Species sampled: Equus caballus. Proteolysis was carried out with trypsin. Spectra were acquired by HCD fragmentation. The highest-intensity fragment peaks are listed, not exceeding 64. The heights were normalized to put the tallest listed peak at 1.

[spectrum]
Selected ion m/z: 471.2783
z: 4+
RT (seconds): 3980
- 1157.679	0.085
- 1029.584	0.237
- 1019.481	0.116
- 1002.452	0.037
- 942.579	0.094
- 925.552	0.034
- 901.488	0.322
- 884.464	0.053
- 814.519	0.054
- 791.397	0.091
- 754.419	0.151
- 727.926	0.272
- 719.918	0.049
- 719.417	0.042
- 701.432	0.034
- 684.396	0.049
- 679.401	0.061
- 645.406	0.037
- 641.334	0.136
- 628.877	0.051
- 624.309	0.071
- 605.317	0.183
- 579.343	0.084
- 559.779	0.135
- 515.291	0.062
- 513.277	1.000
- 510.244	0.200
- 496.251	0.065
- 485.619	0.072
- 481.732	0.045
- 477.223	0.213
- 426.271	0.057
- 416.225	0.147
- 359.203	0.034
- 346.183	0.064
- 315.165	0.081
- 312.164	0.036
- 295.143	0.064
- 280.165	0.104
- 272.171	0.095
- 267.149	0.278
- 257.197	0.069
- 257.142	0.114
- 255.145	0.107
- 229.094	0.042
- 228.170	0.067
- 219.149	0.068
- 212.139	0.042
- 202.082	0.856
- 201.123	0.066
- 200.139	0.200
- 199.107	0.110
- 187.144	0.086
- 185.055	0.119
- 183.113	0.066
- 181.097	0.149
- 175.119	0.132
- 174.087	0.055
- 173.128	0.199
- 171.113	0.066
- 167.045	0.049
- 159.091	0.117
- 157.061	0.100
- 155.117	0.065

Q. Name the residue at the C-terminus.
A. R, that is, arginine.

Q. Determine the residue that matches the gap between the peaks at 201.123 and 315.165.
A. The difference is 114.042, which corresponds to asparagine (N), residue mass 114.043.

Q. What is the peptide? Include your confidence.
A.
1) ISNLPTVKKFLQPGSPR | confident

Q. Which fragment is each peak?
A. 171.11 internal PT-CO; 173.13 a(2); 174.09 internal SN-CO; 175.12 y(1); 181.10 internal PT-H2O; 183.11 b(2)-H2O; 199.11 internal PT; 201.12 b(2); 202.08 internal SN; 228.17 internal VK; 255.15 y(2)-NH3; 257.14 y(5)²⁺; 257.20 internal KK; 272.17 y(2); 312.16 y(6)-H2O²⁺; 315.17 b(3); 359.20 y(3); 416.23 y(4); 426.27 internal PTVK; 485.62 y(13)³⁺; 496.25 y(5)-NH3; 513.28 y(5); 515.29 y(9)²⁺; 579.34 y(10)²⁺; 624.31 y(6)-NH3; 628.88 y(11)²⁺; 641.33 y(6); 679.40 y(12)²⁺; 701.43 internal PTVKKF; 719.42 y(13)-NH3²⁺; 719.92 y(13)-NH3²⁺ iso1; 727.93 y(13)²⁺; 754.42 y(7); 884.46 y(8)-NH3; 901.49 y(8); 1029.58 y(9); 1157.68 y(10)

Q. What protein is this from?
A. glutathione transferase (LOC100056462, A0A3Q2H1N1), residues 234 to 250; number of other genes with the same peptide: 2.

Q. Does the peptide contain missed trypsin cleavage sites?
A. 2 left uncut: after K8 and K9.